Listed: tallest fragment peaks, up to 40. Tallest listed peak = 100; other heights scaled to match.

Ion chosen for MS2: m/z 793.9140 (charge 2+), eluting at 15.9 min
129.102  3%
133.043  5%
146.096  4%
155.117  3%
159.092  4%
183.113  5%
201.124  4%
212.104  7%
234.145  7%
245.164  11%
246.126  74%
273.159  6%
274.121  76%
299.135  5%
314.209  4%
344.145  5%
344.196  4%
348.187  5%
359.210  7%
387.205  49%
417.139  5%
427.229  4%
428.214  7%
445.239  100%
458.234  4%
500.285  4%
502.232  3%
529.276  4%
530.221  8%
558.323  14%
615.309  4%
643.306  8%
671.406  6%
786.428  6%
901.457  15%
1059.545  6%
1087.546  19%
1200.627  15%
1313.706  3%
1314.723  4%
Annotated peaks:
ion	m/z
y_2	234.145
y_3	348.187
y_4	445.239
y_5	558.323
y_6	671.406
y_7	786.428
y_8	901.457
y_9	1087.546
y_10	1200.627
y_11	1313.706
b_2	274.121
b_3	387.205
b_4	500.285
y_1-H2O	129.102
y_4-H2O	427.229
y_4-NH3	428.214
a_1	133.043
a_2	246.126
a_3	359.210
int(PN)	212.104
int(PNS)	299.135
int(DDI)	344.145
int(WDD)	417.139
int(LWDD)	530.221
immonium W	159.092
Ranking:
- C(cam)LILWDDILPNSK 0.99
Modifications: carbamidomethylation on C1 | Chemical formula: C72H115N17O21S | Cleavages seen: 10 of 12 | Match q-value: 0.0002 | Precursor neutral mass: 1585.813 Da | Residues whose order the peaks leave open: C1-L2, S12-K13

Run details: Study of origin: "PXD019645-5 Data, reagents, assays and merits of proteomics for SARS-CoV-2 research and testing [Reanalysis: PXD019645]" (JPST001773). Protein digestion was performed with trypsin. The measurements were made on Orbitrap Fusion Lumos.